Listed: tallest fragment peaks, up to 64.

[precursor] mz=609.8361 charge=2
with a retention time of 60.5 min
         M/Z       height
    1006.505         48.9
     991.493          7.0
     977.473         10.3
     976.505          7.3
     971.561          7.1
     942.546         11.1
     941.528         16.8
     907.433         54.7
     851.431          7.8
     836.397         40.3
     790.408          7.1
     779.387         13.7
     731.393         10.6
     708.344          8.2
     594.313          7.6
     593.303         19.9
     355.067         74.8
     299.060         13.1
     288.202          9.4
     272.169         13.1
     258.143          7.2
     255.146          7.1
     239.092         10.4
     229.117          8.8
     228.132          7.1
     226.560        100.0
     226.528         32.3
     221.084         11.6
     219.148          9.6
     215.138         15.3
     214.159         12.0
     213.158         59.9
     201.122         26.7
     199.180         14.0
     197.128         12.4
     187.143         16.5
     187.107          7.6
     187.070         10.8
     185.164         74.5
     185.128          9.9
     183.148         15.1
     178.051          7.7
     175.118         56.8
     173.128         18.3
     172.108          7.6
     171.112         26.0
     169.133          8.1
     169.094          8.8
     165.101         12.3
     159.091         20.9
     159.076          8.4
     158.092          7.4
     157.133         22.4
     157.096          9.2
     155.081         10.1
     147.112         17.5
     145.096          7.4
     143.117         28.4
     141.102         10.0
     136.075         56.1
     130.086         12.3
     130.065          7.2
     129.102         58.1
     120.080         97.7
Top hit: VIVAGWSAYPR
Reliability: confident
Elemental formula: C58H87N15O14
Matched intensity: 35%
Bonds covered: 7 of 10
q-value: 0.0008
Observed mass: 1217.658 Da
Fragment matches: a2 = 185.164, b2 = 213.158, y1 = 175.118, Y immonium = 136.075, y8 = 907.433, y9 = 1006.505, y7 = 836.397, W immonium = 159.091, y5 = 593.303, y6 = 779.387, y2 = 272.169, y1-NH3 = 158.092, y2-NH3 = 255.146, internal-VAG = 228.132

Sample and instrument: Sample conditions: material: tomb wall material. Cleavage enzyme: trypsin. Analysis was carried out on Orbitrap Exploris 480.